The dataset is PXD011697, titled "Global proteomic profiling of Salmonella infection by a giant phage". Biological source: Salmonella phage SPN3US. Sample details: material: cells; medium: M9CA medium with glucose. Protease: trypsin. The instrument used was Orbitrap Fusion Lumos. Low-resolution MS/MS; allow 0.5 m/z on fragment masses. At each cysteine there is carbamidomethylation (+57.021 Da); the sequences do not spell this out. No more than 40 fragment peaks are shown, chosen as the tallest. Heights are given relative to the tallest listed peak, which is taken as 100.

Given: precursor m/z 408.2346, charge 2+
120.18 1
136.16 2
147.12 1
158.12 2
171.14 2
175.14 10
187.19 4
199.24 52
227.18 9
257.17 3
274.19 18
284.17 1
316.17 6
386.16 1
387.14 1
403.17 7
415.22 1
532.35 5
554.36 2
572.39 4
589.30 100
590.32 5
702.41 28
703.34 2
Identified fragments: 175.14: y1; 274.19: y2; 403.17: y3; 532.35: y4; 589.30: y5; 702.41: y6; 227.18: b2; 284.17: b3; 257.17: y2-NH3; 572.39: y5-NH3; 199.24: a2; 590.32: y5 M+1; 703.34: y6 M+1
Assignment: LLGEEVR
ID confidence: 99%
Also possible: none
Precursor mass error: -0.3 ppm; Cleavages seen: 6 of 6